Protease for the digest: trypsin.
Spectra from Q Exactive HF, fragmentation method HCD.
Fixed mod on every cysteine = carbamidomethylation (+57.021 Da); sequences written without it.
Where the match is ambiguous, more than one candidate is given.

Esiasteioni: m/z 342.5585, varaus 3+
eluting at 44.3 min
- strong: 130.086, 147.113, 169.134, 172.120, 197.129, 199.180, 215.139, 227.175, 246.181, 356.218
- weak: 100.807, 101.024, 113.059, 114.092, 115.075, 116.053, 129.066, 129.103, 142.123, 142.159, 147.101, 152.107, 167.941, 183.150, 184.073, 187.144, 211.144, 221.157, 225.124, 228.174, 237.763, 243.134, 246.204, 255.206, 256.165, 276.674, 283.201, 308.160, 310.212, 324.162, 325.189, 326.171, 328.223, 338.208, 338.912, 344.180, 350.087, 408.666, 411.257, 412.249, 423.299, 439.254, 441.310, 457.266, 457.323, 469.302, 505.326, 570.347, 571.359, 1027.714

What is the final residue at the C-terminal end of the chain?
K (lysine).

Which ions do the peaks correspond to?
129.10	y1-H2O
130.09	y1-NH3
147.11	y1
169.13	internal PV-CO
172.12	y3++
183.15	internal IP-CO
187.14	internal IT-CO
197.13	internal PV
199.18	a2
211.14	internal IP
215.14	internal IT
225.12	internal IE-H2O
227.18	b2
243.13	internal IE
246.18	y2
310.21	internal IPV
326.17	internal EIT-H2O
328.22	a3
338.21	b3-H2O
344.18	internal EIT
356.22	b3
411.26	internal TIPV
441.31	a4
457.27	internal IEIT
469.30	b4
570.35	b5

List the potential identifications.
IIEITIPVK [0.99]

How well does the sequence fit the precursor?
Taking 342.5584 as the calculated m/z, the error equals +0.4 ppm.

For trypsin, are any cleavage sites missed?
Missed sites: 0.

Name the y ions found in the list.
y1, y2 and y3.